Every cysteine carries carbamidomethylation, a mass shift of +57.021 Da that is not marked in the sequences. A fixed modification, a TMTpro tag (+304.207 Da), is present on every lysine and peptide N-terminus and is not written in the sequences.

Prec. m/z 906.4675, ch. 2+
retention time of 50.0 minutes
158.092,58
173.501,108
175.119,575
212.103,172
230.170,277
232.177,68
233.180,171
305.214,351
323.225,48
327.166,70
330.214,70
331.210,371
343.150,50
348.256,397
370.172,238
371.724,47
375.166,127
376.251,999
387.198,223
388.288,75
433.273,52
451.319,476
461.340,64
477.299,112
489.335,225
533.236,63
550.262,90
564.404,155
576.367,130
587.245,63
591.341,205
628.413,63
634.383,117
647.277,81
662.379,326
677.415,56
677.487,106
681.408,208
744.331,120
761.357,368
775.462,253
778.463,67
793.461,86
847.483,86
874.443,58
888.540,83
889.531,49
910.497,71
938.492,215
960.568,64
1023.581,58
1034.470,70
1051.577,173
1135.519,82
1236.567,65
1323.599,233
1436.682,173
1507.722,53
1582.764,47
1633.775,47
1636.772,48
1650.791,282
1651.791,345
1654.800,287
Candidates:
  AISTTCIPNYPDR, probability 0.99
PTMs: only the fixed ones | Elemental formula: C72[13C]7H127N19[15N]2O25S | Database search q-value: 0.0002 | Precursor neutral mass: 1810.920 Da | Residues the ladder does not order: P8-N9, P11-D12
Peak labels: y1 175.119, y3 387.198, y4 550.262, y6 761.357, y7 874.443, y8 1034.470, y9 1135.519, y10 1236.567, y11 1323.599, y12 1436.682, b1 376.251, b2 489.335, b3 576.367, b4 677.415, b5 778.463, b6 938.492, b7 1051.577, y1-NH3 158.092, y3-NH3 370.172, y4-NH3 533.236, y5-NH3 647.277, y6-NH3 744.331, a1 348.256, a2 461.340, a6 910.497, a7 1023.581, PN internal 212.103, PNY internal 375.166, PNYPD internal 587.245, intact tag 305.214

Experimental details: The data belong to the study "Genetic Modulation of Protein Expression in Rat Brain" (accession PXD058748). The sample comes from Rattus norvegicus. Sample conditions: material: whole brain. Proteins were cut into peptides with trypsin. Peptides were fragmented with HCD and the spectra were recorded on Orbitrap Fusion.